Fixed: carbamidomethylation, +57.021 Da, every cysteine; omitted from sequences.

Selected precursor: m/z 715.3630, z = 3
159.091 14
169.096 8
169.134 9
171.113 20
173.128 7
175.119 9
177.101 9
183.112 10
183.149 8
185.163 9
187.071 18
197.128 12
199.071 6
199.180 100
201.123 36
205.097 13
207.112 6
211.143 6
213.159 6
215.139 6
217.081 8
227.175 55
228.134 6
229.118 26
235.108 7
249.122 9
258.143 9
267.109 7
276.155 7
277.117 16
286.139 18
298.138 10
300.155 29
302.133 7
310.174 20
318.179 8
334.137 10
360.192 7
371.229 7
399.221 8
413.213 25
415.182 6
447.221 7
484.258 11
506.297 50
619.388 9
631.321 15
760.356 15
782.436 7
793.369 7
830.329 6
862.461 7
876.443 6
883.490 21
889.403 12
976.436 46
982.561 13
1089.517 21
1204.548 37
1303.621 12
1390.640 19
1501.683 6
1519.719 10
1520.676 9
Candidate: ILIGEVESVDISEEFAHEK
How sure: very high, 99%
Theoretical neutral mass: 2143.0685 Da | Precursor error: -0.6 ppm | Matched intensity: 65% | Bonds covered: 12 of 18 | Observed mass: 2143.067 Da | Stretches of unproven order: I3-E7, E18-K19
Ion assignments: y2 = 276.16 | y3 = 413.21 | y3^2+ = 207.11 | y4 = 484.26 | y5 = 631.32 | y6 = 760.36 | y7 = 889.40 | y8 = 976.44 | y9 = 1089.52 | y10 = 1204.55 | y11 = 1303.62 | y12 = 1390.64 | b2 = 227.18 | y2-H2O = 258.14 | y13-H2O = 1501.68 | a2 = 199.18 | internal-IG = 171.11 | internal-IS-CO = 173.13 | internal-IS-H2O = 183.11 | internal-GE = 187.07 | internal-ES-H2O = 199.07 | internal-IS = 201.12 | internal-ES = 217.08 | internal-EV = 229.12 | internal-EF-CO = 249.12 | internal-HE = 267.11 | internal-EF = 277.12 | internal-GEV = 286.14 | internal-IGE = 300.16 | internal-SVD = 302.13 | internal-IGEV = 399.22 | internal-GEVE = 415.18

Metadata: Experimental condition: organism: human gut metagenome; material: feces. Enzyme used for proteolysis: trypsin. Spectrometer: Q Exactive HF.